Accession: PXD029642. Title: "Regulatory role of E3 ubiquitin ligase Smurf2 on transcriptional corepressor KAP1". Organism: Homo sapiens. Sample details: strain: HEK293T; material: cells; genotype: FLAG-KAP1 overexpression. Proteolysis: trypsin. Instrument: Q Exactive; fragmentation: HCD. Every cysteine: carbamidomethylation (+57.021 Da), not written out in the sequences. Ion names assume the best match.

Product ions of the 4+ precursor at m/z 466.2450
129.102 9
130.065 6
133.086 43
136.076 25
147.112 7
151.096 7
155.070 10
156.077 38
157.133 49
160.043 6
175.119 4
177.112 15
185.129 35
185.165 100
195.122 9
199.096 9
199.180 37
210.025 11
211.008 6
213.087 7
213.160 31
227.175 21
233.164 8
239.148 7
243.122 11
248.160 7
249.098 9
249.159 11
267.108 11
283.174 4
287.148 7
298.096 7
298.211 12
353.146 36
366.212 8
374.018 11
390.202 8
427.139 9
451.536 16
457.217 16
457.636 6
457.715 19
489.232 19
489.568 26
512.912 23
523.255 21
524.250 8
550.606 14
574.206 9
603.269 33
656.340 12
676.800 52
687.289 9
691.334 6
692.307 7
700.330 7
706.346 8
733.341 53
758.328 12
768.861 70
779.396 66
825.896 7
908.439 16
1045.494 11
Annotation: [(156.08, "y1"), (157.13, "internal-LA-CO"), (185.13, "internal-LA"), (185.17, "a2"), (199.18, "internal-LL-CO"), (213.16, "b2"), (227.18, "internal-LL"), (249.10, "internal-HE-H2O"), (267.11, "internal-HE"), (298.10, "internal-CH"), (298.21, "internal-LLA"), (366.21, "y3"), (390.20, "y6²⁺"), (427.14, "internal-CHE"), (451.54, "y10³⁺"), (489.23, "y11³⁺"), (489.57, "y11³⁺ 13C"), (512.91, "y12³⁺"), (523.26, "y8²⁺"), (550.61, "y13³⁺"), (574.21, "internal-FCHE"), (603.27, "y9²⁺"), (676.80, "y10²⁺"), (733.34, "y11²⁺"), (768.86, "y12²⁺"), (779.40, "y6"), (908.44, "y7"), (1045.49, "y8")]
Leading candidate: VLLALFCHEPCRPLH
Confidence: near certain, 99%
Mods: only the fixed ones
Precursor error: +1.0 ppm
Intensity explained: 67%
Cleavages seen: 10 of 14
Species: Homo sapiens
Specificity: one end was not made by the enzyme